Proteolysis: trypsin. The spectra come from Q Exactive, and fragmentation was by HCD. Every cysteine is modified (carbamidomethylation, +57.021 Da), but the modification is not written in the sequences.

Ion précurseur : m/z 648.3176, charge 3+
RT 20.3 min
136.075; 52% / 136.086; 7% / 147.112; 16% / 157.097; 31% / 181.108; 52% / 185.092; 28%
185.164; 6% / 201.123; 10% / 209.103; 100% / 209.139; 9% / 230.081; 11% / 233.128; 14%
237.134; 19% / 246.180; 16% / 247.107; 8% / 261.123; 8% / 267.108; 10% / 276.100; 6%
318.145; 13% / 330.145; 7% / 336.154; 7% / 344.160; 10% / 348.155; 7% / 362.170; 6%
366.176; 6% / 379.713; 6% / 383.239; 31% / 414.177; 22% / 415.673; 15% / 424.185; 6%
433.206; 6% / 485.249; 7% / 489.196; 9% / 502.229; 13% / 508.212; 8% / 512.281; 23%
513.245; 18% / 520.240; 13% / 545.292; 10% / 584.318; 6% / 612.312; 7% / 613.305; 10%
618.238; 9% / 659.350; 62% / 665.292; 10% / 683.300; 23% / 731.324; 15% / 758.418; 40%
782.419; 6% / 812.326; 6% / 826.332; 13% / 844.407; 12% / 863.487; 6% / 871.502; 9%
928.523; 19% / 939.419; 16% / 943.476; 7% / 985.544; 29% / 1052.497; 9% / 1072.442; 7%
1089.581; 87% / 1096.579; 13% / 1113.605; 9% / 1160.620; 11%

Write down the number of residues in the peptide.
It has 17 residues.

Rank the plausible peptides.
SPYTAYM[Oxidation]QGGLVFEHVK
Confidence: 98%
Close rivals: -

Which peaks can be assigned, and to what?
136.08: Y immonium, 147.11: y1, 157.10: a2, 185.09: b2, 209.14: internal HV-CO, 233.13: internal PY-CO, 237.13: internal HV, 246.18: y2, 261.12: internal PY, 267.11: internal EH, 276.10: internal M[Oxidation]Q, 318.15: internal YTA-H2O, 330.15: b3-H2O, 336.15: internal YTA, 344.16: internal PYT-H2O, 348.16: b3, 362.17: internal PYT, 366.18: internal EHV, 379.71: y6++, 383.24: y3, 414.18: internal FEH, 433.21: internal PYTA, 502.23: b5-H2O, 512.28: y4, 513.25: internal VFEH, 520.24: b5, 659.35: y5, 665.29: b6-H2O, 683.30: b6, 758.42: y6, 812.33: b7-H2O, 871.50: y7, 928.52: y8, 985.54: y9, 1072.44: b10, 1096.58: y10-NH3, 1113.61: y10

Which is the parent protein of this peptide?
Aluminum resistance family protein (Cthe_0794, A3DDK0, Acetivibrio thermocellus), residues 396 to 412.

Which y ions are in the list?
y1, y2, y3, y4, y5, y6, y7, y8, y9 and y10.

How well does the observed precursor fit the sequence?
Error +0.8 ppm vs. calculated m/z 648.3171.

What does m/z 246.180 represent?
It is y2 at m/z 246.180: the last 2 residues (VK), charge 1+.